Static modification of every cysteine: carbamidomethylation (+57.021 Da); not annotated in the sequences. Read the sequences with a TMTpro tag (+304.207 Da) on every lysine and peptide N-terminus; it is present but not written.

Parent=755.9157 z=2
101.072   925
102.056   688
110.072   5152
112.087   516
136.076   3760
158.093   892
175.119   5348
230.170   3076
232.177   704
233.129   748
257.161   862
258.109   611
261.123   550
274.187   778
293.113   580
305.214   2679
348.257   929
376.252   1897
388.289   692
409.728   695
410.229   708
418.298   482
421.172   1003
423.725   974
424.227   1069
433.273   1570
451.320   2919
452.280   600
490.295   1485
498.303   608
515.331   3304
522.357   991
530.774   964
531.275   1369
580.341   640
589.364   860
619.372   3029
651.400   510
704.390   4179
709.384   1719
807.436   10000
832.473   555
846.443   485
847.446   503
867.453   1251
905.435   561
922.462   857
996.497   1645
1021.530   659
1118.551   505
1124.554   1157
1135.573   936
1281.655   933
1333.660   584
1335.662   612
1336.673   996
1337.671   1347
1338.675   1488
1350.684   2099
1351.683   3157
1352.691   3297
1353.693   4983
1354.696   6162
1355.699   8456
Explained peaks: y1 175.119; y2 274.187; y4 515.331; y6 807.436; y7 922.462; y8 1021.530; y9 1135.573; b1 376.252; b2 490.295; b3 589.364; b4 704.390; b5 867.453; b6 996.497; b7 1124.554; y1-NH3 158.093; y2-NH3 257.161; y4-NH3 498.303; y7-NH3 905.435; y9-NH3 1118.551; a1 348.257; internal YEQ 421.172; imm. Q 101.072; imm. E 102.056; imm. R-NH3 112.087; imm. Y 136.076; cleaved tag 305.214
Putative peptide: ANVDYEQIVR
ID confidence: almost certain
Molecular formula: C60[13C]7H108N16[15N]2O21 | Precursor error: +3.7 ppm | Share of listed intensity explained: 42% | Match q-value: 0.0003 | Observed mass: 1509.817 Da

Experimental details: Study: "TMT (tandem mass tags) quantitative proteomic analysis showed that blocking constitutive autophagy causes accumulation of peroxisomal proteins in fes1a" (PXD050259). Sample from Arabidopsis thaliana. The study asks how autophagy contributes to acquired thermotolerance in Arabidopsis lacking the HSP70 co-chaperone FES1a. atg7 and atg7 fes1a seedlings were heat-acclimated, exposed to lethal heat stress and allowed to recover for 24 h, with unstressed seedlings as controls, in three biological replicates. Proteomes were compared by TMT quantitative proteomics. Sample details: material: seedlings; medium: MS solid medium. The peptides result from digestion with trypsin. Mass spectrometer Q Exactive HF, fragmentation HCD.